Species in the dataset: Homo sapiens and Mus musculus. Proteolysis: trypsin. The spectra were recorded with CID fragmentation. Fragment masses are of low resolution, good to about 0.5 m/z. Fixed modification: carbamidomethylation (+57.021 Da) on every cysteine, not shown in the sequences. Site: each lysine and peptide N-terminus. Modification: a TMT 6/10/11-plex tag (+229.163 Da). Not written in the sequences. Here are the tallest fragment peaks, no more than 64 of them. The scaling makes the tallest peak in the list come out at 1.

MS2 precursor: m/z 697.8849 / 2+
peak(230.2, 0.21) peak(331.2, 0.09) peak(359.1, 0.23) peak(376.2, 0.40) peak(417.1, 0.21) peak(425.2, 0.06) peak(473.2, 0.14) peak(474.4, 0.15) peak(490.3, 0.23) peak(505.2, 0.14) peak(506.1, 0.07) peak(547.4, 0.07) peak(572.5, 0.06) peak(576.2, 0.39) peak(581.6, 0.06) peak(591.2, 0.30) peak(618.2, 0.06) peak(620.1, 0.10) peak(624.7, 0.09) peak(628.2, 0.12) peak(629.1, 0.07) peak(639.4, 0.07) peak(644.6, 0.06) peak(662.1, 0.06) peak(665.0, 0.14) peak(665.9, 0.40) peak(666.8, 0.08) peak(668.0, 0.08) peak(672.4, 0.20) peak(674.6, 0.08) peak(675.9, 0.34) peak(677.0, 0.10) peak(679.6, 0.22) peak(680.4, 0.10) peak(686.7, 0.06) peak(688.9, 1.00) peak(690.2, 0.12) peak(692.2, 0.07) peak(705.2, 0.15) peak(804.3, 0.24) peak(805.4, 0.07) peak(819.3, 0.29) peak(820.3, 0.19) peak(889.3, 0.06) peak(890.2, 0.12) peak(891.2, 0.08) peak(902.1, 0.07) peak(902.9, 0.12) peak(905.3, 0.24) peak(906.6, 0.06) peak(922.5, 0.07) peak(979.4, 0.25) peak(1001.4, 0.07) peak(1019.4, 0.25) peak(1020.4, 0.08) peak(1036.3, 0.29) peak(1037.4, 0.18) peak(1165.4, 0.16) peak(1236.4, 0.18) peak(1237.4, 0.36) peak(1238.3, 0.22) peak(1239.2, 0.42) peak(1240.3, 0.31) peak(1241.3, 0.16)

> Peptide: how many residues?
Number of residues: 8.

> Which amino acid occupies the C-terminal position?
K, that is, lysine.

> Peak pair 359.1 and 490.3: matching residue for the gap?
For a gap of 131.2, the match is methionine (M), with residue mass 131.0.

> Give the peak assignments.
331.2: a1
359.1: b1
376.2: y1
490.3: b2
505.2: y2
576.2: y3
591.2: b3
688.9: parent-H2O++
690.2: b4
705.2: y4
804.3: y5
805.4: y5 13C
819.3: b5
820.3: b5 13C
890.2: b6
891.2: b6 13C
905.3: y6
1001.4: b7-H2O
1019.4: b7
1020.4: b7 13C
1036.3: y7
1037.4: y7 13C

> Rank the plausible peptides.
* EMTVEAEK - 0.99

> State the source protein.
Ankyrin repeat and IBR domain-containing protein 1 (ANKIB1, Q9P2G1, Homo sapiens), residues 580 to 587; the same sequence is also encoded elsewhere (other genes: 1).

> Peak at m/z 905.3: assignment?
The ion at m/z 905.3 is y6, corresponding to the last 6 residues (TVEAEK), charge 1+.